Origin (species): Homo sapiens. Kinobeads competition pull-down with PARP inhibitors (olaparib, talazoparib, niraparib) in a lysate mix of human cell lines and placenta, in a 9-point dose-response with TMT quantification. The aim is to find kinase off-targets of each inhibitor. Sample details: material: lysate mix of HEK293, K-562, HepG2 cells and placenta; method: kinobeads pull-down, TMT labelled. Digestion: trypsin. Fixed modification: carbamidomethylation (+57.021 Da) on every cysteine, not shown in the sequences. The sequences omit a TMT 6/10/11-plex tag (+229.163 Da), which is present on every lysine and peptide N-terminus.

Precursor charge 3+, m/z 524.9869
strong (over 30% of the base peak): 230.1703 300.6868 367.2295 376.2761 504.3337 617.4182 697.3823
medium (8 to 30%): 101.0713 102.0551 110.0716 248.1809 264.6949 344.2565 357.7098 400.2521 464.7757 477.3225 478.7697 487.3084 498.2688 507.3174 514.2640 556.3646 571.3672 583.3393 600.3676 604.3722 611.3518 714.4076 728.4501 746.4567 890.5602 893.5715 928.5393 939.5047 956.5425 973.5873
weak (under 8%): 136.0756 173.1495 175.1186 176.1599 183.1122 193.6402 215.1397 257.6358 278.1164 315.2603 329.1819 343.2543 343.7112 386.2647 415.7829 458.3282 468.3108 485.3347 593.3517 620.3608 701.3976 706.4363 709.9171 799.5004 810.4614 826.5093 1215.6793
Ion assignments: y1 at 376.2761; y2 at 504.3337; y3 at 617.4182; y4 at 746.4567; y6 at 973.5873; b1 at 386.2647; b1(2+) at 193.6402; b2 at 485.3347; b3 at 600.3676; b3(2+) at 300.6868; b4 at 714.4076; b4(2+) at 357.7098; b6 at 956.5425; b6(2+) at 478.7697; y2-NH3 at 487.3084; y4-H2O at 728.4501; b2-NH3 at 468.3108; b3-NH3 at 583.3393; b4-NH3 at 697.3823; b5-NH3 at 810.4614; b6-NH3 at 939.5047; a6 at 928.5393; imm(Q) at 101.0713; imm(E) at 102.0551; intact tag at 230.1703
What it could be: {"RVDNIEIQK": "99%"}
Modified residues: only the fixed ones; Monoisotopic mass: 1571.9401 Da; Precursor mass error: -0.8 ppm; Intensity explained: 65%; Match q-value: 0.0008; Protein match: Tetratricopeptide repeat protein 14 (TTC14, Q96N46); Protein positions: 58-66; Protein's organism: Homo sapiens; Measured neutral mass: 1571.939 Da; Residues the ladder does not order: none